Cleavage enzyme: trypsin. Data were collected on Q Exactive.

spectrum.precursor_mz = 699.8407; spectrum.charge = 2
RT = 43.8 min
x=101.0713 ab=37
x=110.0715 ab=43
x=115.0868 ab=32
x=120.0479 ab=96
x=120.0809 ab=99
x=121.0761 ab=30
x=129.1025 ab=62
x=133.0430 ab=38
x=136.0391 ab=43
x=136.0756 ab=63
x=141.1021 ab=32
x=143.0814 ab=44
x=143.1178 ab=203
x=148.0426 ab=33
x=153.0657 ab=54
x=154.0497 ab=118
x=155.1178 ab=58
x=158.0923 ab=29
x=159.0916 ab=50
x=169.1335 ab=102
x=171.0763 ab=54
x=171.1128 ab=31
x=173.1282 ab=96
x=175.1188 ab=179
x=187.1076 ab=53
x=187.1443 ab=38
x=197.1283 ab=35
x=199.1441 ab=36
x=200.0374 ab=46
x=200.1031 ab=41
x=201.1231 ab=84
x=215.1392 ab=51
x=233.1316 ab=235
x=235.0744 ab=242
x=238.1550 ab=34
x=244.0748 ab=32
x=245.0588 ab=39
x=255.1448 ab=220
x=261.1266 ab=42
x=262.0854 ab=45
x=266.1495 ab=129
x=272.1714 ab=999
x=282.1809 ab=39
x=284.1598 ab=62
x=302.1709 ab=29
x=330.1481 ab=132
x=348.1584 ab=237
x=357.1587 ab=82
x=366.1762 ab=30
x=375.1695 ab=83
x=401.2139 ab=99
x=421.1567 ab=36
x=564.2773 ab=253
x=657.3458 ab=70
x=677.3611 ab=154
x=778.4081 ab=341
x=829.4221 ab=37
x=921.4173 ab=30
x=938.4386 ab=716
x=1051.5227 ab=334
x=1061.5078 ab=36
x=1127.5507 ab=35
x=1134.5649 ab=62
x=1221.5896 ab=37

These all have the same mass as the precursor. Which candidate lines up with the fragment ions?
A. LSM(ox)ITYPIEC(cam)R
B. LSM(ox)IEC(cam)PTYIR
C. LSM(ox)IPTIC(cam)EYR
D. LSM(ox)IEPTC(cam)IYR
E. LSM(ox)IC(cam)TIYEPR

LSM(ox)IC(cam)TIYEPR, candidate E.

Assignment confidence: high, 99%
Assignments:
- 133.04: immonium C(cam)
- 136.08: immonium Y
- 158.09: y1-NH3
- 173.13: a2
- 175.12: y1
- 187.14: TI-CO internal
- 197.13: TI-H2O internal
- 201.12: b2
- 215.14: TI internal
- 233.13: M(ox)I-CO internal
- 235.07: SM(ox) internal
- 244.07: C(cam)T-H2O internal
- 255.14: y2-NH3
- 261.13: M(ox)I internal
- 262.09: C(cam)T internal
- 272.17: y2
- 284.16: b3-CH4SO
- 330.15: b3-H2O
- 348.16: b3
- 357.16: IC(cam)T-H2O internal
- 375.17: IC(cam)T internal
- 401.21: y3
- 421.16: M(ox)IC(cam) internal
- 564.28: y4
- 677.36: y5
- 778.41: y6
- 921.42: y7-NH3
- 938.44: y7
- 1051.52: y8
- 1134.56: y9-CH4SO
- 1221.59: y10-CH4SO